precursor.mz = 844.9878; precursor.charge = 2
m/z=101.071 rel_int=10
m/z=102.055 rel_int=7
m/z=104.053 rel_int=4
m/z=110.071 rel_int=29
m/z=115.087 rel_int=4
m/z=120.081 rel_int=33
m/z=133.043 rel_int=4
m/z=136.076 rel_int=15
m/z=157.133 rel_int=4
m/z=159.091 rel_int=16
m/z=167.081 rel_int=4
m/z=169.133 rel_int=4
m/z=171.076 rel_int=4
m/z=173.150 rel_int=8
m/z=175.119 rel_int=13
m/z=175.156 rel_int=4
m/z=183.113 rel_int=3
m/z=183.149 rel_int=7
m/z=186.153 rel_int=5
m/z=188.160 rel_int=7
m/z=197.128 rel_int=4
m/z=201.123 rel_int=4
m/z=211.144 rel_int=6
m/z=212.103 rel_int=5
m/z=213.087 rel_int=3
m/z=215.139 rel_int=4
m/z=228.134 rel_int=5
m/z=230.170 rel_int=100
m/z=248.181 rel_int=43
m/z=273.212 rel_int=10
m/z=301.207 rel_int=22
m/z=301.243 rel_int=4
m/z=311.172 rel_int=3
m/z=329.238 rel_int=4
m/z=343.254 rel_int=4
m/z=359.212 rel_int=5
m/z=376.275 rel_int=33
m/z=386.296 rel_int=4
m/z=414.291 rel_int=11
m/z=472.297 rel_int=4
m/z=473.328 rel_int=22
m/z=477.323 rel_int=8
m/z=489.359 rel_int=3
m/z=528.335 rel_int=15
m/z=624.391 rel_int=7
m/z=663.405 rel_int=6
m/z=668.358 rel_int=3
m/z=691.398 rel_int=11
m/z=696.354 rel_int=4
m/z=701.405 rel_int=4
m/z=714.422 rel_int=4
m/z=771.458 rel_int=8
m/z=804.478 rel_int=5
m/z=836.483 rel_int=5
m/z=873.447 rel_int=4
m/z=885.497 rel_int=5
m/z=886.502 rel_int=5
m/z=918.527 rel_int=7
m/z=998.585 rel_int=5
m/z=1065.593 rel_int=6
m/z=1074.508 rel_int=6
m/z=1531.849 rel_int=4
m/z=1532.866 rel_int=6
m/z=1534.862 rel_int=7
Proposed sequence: (+229.16)-ALNYLNFFTK(+229.16)
ID confidence: confident, 99%
Could also be: none
Modified residues: a TMT 6/10/11-plex tag on the N-terminus and a TMT 6/10/11-plex tag on K10
Calculated mass: 1687.9703 Da
Mass error: -5.5 ppm
Share of listed intensity explained: 51%
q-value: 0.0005
Source protein: DNA sliding clamp PCNA (PCNA, A0A669EG94)
Position in protein: 208-217
Organism: Oreochromis niloticus
Termini: one end was not made by the enzyme
Stretches of unproven order: none
Marked peaks: imm F = 120.081, imm Y = 136.076, intact tag = 230.170, a_1 = 273.212, b_1 = 301.207, y_1 = 376.275, a_2 = 386.296, b_2 = 414.291, y_2 = 477.323, b_3 = 528.335, y_3 = 624.391, a_4 = 663.405, b_4 = 691.398, y_4 = 771.458, b_5 = 804.478, p-NH3++ = 836.483, y_5 = 885.497, y_5 iso1 = 886.502, b_6 = 918.527, y_6 = 998.585, b_7 = 1065.593

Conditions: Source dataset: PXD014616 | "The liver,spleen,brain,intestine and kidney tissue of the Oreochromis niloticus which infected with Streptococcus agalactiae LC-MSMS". The sample comes from Oreochromis niloticus niloticus. Experimental condition: fraction: 10. Proteins were subjected to digestion with trypsin. Fragmentation was carried out by HCD, with Q Exactive as the instrument.